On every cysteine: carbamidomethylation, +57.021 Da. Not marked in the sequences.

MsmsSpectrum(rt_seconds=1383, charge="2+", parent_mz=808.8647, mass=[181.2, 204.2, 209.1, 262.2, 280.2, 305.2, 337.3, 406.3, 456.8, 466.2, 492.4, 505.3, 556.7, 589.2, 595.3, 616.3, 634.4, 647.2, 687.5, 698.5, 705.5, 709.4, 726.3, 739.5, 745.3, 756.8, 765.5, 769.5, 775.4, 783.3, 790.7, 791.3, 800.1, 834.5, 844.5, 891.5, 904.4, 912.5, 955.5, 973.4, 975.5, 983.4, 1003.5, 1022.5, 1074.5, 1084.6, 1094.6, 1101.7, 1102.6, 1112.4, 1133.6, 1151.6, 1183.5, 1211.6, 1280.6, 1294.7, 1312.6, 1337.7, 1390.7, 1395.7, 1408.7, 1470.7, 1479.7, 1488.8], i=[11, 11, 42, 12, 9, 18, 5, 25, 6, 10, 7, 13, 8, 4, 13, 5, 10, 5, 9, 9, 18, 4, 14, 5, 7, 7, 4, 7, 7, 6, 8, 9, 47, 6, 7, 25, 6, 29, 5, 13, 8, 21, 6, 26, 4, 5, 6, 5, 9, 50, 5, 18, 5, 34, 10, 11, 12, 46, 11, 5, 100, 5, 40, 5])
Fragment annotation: y2 +GK = 204.2 | y3 +T = 305.2 | y4 +T = 406.3 | y5 +V = 505.3 | y6 +E = 634.4 | y7 +A = 705.5 | y8 +E = 834.5 | y9 +G = 891.5 | y10 +M = 1022.5 | y11 +E = 1151.6 | y12 +E = 1280.6 | y13 +G = 1337.7 | y14 +A = 1408.7 | y15 +A = 1479.7 | b2 +HA = 209.1 | b3 +A = 280.2 | b4 +G = 337.3 | b5 +E = 466.2 | b6 +E = 595.3 | b7 +M = 726.3 | b8 +G = 783.3 | b9 +E = 912.5 | b9++ = 456.8 | b10 +A = 983.4 | b10++ = 492.4 | b11 +E = 1112.4 | b11++ = 556.7 | b12 +V = 1211.6 | b13 +T = 1312.6 | b15 +TG = 1470.7 | y11-H2O = 1133.6 | y14-H2O = 1390.7 | b3-H2O = 262.2 | b8-H2O = 765.5 | b11-H2O = 1094.6 | b13-H2O = 1294.7 | b14-H2O = 1395.7 | a2 = 181.2 | a10 = 955.5 | a12 = 1183.5 | b14-H2O++ or a7 = 698.5 | precursor-H2O++ = 800.1
Ranked matches:
1. HAAGEEMGEAEVTTGK (confident, 99%)
Monoisotopic mass: 1615.7148 Da
Residues whose order the peaks leave open: none

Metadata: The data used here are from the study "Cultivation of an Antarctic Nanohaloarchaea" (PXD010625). Sample conditions: run type: fraction series; organism: Candidatus Nanohaloarchaeum antarcticus with Halorubrum lacusprofundi (enrichment co-culture); material: cells (whole cell protein extract); extract: SDS-PAGE gel slice, in-gel trypsin digest; fraction: gel slice 52-95 kDa. Proteolytic enzyme: trypsin. Spectrometer: Orbitrap Fusion Lumos. MS2 resolution: low (0.5 m/z tolerance).